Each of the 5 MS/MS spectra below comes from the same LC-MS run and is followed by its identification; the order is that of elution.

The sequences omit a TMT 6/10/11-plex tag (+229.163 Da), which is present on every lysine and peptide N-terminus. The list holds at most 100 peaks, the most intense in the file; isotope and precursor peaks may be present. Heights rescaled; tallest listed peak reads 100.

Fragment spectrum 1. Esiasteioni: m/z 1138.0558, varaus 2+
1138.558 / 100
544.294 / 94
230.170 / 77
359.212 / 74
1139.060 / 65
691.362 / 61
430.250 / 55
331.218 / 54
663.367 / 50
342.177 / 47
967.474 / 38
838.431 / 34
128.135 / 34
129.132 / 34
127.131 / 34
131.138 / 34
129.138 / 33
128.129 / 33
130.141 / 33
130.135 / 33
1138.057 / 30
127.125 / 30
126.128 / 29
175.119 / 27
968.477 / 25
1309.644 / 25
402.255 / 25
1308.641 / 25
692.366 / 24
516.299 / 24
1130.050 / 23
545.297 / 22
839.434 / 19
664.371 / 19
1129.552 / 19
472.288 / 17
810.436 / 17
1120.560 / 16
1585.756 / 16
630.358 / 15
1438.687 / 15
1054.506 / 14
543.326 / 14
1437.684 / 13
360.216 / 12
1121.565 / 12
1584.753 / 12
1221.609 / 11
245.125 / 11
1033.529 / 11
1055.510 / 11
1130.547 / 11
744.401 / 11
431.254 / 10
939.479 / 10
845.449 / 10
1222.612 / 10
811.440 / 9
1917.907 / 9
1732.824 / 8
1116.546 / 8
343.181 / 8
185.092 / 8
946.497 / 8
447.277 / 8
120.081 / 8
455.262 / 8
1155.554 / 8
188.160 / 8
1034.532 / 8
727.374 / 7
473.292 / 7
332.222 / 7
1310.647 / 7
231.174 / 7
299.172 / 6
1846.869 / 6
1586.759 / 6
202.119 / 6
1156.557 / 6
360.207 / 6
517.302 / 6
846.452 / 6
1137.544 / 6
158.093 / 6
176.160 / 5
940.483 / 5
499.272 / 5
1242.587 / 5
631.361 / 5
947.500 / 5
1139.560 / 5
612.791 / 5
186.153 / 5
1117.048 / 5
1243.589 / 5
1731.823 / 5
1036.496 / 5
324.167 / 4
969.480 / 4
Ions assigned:
| m/z | ion |
|---|---|
| 175.12 | y1 +R |
| 472.29 | y4 +LPS |
| 543.33 | y5 +A |
| 630.36 | y6 +S |
| 744.40 | y7 +N |
| 845.45 | y8 +T |
| 946.50 | y9 +T |
| 1033.53 | y10 +S |
| 1120.56 | y11 +S |
| 1221.61 | y12 +T |
| 1308.64 | y13 +S |
| 1437.68 | y14 +E |
| 1584.75 | y15 +F |
| 1731.82 | y16 +F |
| 359.21 | b1 +E |
| 430.25 | b2 +A |
| 544.29 | b3 +N |
| 691.36 | b4 +F |
| 838.43 | b5 +F |
| 967.47 | b6 +E |
| 1054.51 | b7 +S |
| 1155.55 | b8 +T |
| 1242.59 | b9 +S |
| 158.09 | y1-17 |
| 245.13 | y2-17 |
| 342.18 | y3-17 |
| 455.26 | y4-17 |
| 727.37 | y7-17 |
| 1036.50 | b7-18 |
| 331.22 | a1 |
| 402.26 | a2 |
| 516.30 | a3 |
| 663.37 | a4 |
| 810.44 | a5 |
| 939.48 | a6 |
| 1129.55 | prec-17^2+ |
| 1138.06 | prec^2+ |
| 185.09 | internal PS |
| 120.08 | immonium F |
| 230.17 | tag ion |
| 126.13 | tag reporter |
| 127.13 | tag reporter |
| 127.13 | tag reporter |
| 128.13 | tag reporter |
| 128.14 | tag reporter |
| 129.13 | tag reporter |
| 129.14 | tag reporter |
| 130.14 | tag reporter |
| 130.14 | tag reporter |
| 131.14 | tag reporter |
| 231.17 | tag ion isotope |
| 332.22 | a1 isotope |
| 343.18 | y3-17 isotope |
| 360.22 | b1 isotope |
| 431.25 | b2 isotope |
| 473.29 | y4 isotope |
| 517.30 | a3 isotope |
| 545.30 | b3 isotope |
| 631.36 | y6 isotope |
| 664.37 | a4 isotope |
| 692.37 | b4 isotope |
| 811.44 | a5 isotope |
| 839.43 | b5 isotope |
| 846.45 | y8 isotope |
| 940.48 | a6 isotope |
| 947.50 | y9 isotope |
| 968.48 | b6 isotope |
| 969.48 | b6 2nd isotope |
| 1034.53 | y10 isotope |
| 1055.51 | b7 isotope |
| 1121.57 | y11 isotope |
| 1130.05 | prec-17^2+ isotope |
| 1130.55 | prec-17^2+ 2nd isotope |
| 1156.56 | b8 isotope |
| 1222.61 | y12 isotope |
| 1243.59 | b9 isotope |
| 1309.64 | y13 isotope |
| 1310.65 | y13 2nd isotope |
| 1438.69 | y14 isotope |
| 1585.76 | y15 isotope |
| 1586.76 | y15 2nd isotope |
| 1732.82 | y16 isotope |
Suggested sequence: EANFFESTSSTTNSALPSR
Confidence in the match: 99%

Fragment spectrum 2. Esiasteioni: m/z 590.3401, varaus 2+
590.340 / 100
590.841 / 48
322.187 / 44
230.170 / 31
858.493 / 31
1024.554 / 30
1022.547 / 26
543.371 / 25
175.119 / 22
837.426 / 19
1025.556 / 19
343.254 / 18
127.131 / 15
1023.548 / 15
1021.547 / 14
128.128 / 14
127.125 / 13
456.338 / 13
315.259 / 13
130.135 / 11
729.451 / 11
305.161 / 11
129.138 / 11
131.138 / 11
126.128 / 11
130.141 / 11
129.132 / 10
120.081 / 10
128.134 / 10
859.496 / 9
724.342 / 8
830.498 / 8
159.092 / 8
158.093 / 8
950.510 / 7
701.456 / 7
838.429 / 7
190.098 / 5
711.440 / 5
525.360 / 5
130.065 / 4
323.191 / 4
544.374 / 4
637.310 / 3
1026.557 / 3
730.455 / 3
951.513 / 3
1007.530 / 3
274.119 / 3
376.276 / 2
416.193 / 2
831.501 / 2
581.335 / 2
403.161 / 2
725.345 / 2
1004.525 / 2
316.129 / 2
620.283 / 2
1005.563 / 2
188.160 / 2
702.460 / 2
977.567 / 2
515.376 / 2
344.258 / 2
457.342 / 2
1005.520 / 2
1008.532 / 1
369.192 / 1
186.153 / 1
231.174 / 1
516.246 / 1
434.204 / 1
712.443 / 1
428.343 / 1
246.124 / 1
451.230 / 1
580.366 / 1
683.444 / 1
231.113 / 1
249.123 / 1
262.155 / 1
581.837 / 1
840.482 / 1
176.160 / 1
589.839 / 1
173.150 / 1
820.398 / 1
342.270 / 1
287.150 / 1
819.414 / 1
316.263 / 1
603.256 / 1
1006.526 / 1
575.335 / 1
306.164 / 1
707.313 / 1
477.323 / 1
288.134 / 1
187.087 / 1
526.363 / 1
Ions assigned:
| m/z | ion |
|---|---|
| 175.12 | y1 +R |
| 322.19 | y2 +F |
| 451.23 | y3 +E |
| 637.31 | y4 +W |
| 724.34 | y5 +S |
| 837.43 | y6 +L |
| 343.25 | b1 +I |
| 456.34 | b2 +L |
| 543.37 | b3 +S |
| 729.45 | b4 +W |
| 858.49 | b5 +E |
| 1005.56 | b6 +F |
| 158.09 | y1-17 |
| 305.16 | y2-17 |
| 434.20 | y3-17 |
| 620.28 | y4-17 |
| 707.31 | y5-17 |
| 819.41 | y6-18 |
| 820.40 | y6-17 |
| 525.36 | b3-18 |
| 711.44 | b4-18 |
| 840.48 | b5-18 |
| 315.26 | a1 |
| 428.34 | a2 |
| 515.38 | a3 |
| 701.46 | a4 |
| 830.50 | a5 |
| 977.57 | a6 |
| 581.34 | prec-18^2+ |
| 590.34 | prec^2+ |
| 246.12 | internal SW-28 |
| 274.12 | internal SW |
| 288.13 | internal WE-28 |
| 316.13 | internal WE |
| 403.16 | internal SWE |
| 516.25 | internal LSWE |
| 120.08 | immonium F |
| 159.09 | immonium W |
| 230.17 | tag ion |
| 126.13 | tag reporter |
| 127.13 | tag reporter |
| 127.13 | tag reporter |
| 128.13 | tag reporter |
| 128.13 | tag reporter |
| 129.13 | tag reporter |
| 129.14 | tag reporter |
| 130.14 | tag reporter |
| 130.14 | tag reporter |
| 131.14 | tag reporter |
| 231.17 | tag ion isotope |
| 306.16 | y2-17 isotope |
| 316.26 | a1 isotope |
| 323.19 | y2 isotope |
| 344.26 | b1 isotope |
| 457.34 | b2 isotope |
| 526.36 | b3-18 isotope |
| 544.37 | b3 isotope |
| 581.84 | prec-18^2+ isotope |
| 590.84 | prec^2+ isotope |
| 702.46 | a4 isotope |
| 712.44 | b4-18 isotope |
| 725.35 | y5 isotope |
| 730.46 | b4 isotope |
| 831.50 | a5 isotope |
| 838.43 | y6 isotope |
| 859.50 | b5 isotope |
Suggested sequence: ILSWEFR
Confidence in the match: 99%

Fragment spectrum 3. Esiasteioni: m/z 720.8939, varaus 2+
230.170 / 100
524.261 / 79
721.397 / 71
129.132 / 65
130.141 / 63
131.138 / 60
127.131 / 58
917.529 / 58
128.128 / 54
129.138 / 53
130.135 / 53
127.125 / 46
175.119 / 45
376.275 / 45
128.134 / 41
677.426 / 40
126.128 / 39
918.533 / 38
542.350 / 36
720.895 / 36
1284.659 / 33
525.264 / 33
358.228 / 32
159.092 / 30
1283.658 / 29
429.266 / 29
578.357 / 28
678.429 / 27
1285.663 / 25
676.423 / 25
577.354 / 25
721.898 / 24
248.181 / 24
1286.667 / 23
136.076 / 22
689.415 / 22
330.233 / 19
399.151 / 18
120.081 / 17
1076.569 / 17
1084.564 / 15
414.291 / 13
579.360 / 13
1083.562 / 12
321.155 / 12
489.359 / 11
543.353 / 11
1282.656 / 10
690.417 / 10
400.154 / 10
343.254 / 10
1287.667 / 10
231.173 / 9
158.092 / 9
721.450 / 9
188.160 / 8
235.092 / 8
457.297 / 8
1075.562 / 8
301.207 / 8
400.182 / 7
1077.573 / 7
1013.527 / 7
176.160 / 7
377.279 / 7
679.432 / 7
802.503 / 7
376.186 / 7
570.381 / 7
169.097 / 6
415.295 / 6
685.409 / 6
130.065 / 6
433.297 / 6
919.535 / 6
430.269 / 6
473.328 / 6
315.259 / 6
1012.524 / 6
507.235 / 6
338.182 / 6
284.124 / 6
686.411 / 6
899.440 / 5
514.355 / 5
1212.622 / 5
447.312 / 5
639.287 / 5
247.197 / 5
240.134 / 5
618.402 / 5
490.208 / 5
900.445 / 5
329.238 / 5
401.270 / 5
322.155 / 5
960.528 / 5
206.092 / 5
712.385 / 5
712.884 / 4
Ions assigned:
| m/z | ion |
|---|---|
| 175.12 | y1 +R |
| 338.18 | y2 +Y |
| 524.26 | y3 +W |
| 639.29 | y4 +D |
| 899.44 | y6 +FL |
| 1012.52 | y7 +L |
| 1083.56 | y8 +A |
| 358.23 | b1 +Q |
| 429.27 | b2 +A |
| 542.35 | b3 +L |
| 689.42 | b4 +F |
| 802.50 | b5 +L |
| 917.53 | b6 +D |
| 158.09 | y1-17 |
| 321.16 | y2-17 |
| 507.24 | y3-17 |
| 330.23 | a1 |
| 401.27 | a2 |
| 514.36 | a3 |
| 712.39 | prec-17^2+ |
| 720.90 | prec^2+ |
| 376.19 | internal FLD |
| 120.08 | immonium F |
| 136.08 | immonium Y |
| 159.09 | immonium W |
| 230.17 | tag ion |
| 126.13 | tag reporter |
| 127.13 | tag reporter |
| 127.13 | tag reporter |
| 128.13 | tag reporter |
| 128.13 | tag reporter |
| 129.13 | tag reporter |
| 129.14 | tag reporter |
| 130.14 | tag reporter |
| 130.14 | tag reporter |
| 131.14 | tag reporter |
| 231.17 | tag ion isotope |
| 430.27 | b2 isotope |
| 525.26 | y3 isotope |
| 543.35 | b3 isotope |
| 690.42 | b4 isotope |
| 712.88 | prec-17^2+ isotope |
| 900.45 | y6 isotope |
| 918.53 | b6 isotope |
| 919.54 | b6 2nd isotope |
| 1013.53 | y7 isotope |
| 1084.56 | y8 isotope |
Suggested sequence: QALFLDWYR
Confidence in the match: 99%

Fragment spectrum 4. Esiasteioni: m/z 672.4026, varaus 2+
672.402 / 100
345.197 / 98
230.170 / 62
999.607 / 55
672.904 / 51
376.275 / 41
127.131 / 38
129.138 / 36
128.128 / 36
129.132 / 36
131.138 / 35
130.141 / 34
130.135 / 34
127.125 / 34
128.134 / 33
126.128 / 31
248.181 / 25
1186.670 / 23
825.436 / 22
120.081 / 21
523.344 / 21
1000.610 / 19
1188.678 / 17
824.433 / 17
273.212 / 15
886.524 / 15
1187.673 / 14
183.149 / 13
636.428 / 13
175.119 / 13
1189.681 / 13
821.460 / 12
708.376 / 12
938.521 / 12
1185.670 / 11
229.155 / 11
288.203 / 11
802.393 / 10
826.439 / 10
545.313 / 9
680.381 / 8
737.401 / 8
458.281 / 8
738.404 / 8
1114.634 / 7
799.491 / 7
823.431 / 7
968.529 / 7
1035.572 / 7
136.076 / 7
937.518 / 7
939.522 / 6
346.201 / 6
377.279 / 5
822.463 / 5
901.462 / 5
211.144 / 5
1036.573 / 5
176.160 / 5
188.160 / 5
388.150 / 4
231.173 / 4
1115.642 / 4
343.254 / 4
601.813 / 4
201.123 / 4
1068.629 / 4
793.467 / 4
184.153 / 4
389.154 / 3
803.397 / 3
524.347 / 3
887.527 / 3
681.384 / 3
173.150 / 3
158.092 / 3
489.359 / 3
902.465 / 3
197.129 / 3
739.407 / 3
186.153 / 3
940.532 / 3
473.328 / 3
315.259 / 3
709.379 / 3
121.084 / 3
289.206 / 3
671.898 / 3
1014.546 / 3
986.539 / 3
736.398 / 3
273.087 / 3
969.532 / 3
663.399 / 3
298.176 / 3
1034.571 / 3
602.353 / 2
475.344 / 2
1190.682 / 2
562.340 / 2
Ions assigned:
| m/z | ion |
|---|---|
| 376.28 | y1 +K |
| 523.34 | y2 +F |
| 636.43 | y3 +L |
| 799.49 | y4 +Y |
| 886.52 | y5 +S |
| 999.61 | y6 +L |
| 345.20 | b1 +D |
| 458.28 | b2 +L |
| 545.31 | b3 +S |
| 708.38 | b4 +Y |
| 821.46 | b5 +L |
| 968.53 | b6 +F |
| 680.38 | a4 |
| 793.47 | a5 |
| 940.53 | a6 |
| 663.40 | prec-18^2+ |
| 672.40 | prec^2+ |
| 201.12 | internal LS |
| 120.08 | immonium F |
| 136.08 | immonium Y |
| 230.17 | tag ion |
| 126.13 | tag reporter |
| 127.13 | tag reporter |
| 127.13 | tag reporter |
| 128.13 | tag reporter |
| 128.13 | tag reporter |
| 129.13 | tag reporter |
| 129.14 | tag reporter |
| 130.14 | tag reporter |
| 130.14 | tag reporter |
| 131.14 | tag reporter |
| 121.08 | immonium F isotope |
| 231.17 | tag ion isotope |
| 346.20 | b1 isotope |
| 377.28 | y1 isotope |
| 524.35 | y2 isotope |
| 672.90 | prec^2+ isotope |
| 681.38 | a4 isotope |
| 709.38 | b4 isotope |
| 822.46 | b5 isotope |
| 887.53 | y5 isotope |
| 969.53 | b6 isotope |
| 1000.61 | y6 isotope |
Suggested sequence: DLSYLFK
Confidence in the match: 99%

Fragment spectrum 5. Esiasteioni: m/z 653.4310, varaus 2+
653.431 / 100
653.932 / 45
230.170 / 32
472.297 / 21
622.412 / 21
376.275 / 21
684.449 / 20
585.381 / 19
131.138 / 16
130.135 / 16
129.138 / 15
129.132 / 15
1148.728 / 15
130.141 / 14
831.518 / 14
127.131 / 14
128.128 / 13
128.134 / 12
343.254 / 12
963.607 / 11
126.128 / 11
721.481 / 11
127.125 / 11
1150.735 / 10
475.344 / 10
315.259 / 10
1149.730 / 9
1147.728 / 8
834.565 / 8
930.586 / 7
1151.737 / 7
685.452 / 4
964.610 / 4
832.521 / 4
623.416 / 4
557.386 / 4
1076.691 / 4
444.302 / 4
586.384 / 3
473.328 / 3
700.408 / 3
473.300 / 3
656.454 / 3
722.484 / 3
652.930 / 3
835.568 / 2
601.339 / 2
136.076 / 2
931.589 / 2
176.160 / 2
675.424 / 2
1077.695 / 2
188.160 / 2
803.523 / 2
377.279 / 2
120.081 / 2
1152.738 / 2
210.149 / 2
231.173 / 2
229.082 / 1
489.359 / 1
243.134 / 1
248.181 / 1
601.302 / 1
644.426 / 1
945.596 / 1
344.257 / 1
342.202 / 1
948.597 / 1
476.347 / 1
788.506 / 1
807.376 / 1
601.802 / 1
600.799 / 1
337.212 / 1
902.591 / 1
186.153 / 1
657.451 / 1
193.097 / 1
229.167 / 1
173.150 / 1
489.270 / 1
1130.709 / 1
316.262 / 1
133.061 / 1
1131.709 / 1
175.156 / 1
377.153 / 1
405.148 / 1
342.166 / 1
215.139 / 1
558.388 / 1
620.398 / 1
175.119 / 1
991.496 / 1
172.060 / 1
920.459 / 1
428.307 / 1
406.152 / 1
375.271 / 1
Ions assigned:
| m/z | ion |
|---|---|
| 376.28 | y1 +K |
| 475.34 | y2 +V |
| 622.41 | y3 +F |
| 721.48 | y4 +V |
| 834.57 | y5 +L |
| 963.61 | y6 +E |
| 343.25 | b1 +I |
| 472.30 | b2 +E |
| 585.38 | b3 +L |
| 684.45 | b4 +V |
| 831.52 | b5 +F |
| 930.59 | b6 +V |
| 945.60 | y6-18 |
| 315.26 | a1 |
| 444.30 | a2 |
| 557.39 | a3 |
| 656.45 | a4 |
| 803.52 | a5 |
| 902.59 | a6 |
| 644.43 | prec-18^2+ |
| 653.43 | prec^2+ |
| 215.14 | internal EL-28 |
| 243.13 | internal EL |
| 342.20 | internal ELV |
| 489.27 | internal ELVF |
| 120.08 | immonium F |
| 230.17 | tag ion |
| 126.13 | tag reporter |
| 127.13 | tag reporter |
| 127.13 | tag reporter |
| 128.13 | tag reporter |
| 128.13 | tag reporter |
| 129.13 | tag reporter |
| 129.14 | tag reporter |
| 130.14 | tag reporter |
| 130.14 | tag reporter |
| 131.14 | tag reporter |
| 231.17 | tag ion isotope |
| 316.26 | a1 isotope |
| 344.26 | b1 isotope |
| 377.28 | y1 isotope |
| 473.30 | b2 isotope |
| 476.35 | y2 isotope |
| 558.39 | a3 isotope |
| 586.38 | b3 isotope |
| 623.42 | y3 isotope |
| 653.93 | prec^2+ isotope |
| 685.45 | b4 isotope |
| 722.48 | y4 isotope |
| 832.52 | b5 isotope |
| 835.57 | y5 isotope |
| 931.59 | b6 isotope |
| 964.61 | y6 isotope |
Suggested sequence: IELVFVK
Confidence in the match: 99%

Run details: organism=Drosophila melanogaster. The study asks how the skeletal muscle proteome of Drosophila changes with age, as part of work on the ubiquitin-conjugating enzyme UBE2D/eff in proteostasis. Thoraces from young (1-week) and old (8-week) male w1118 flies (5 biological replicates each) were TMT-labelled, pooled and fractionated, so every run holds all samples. Conditions of this sample: run type: fraction series; strain: w1118; material: thorax (skeletal muscle), male; mixed conditions: age 1 week and 8 weeks; fraction: 13. Enzymatic digestion was performed using trypsin. Acquisition details: instrument Orbitrap Fusion, fragmentation HCD.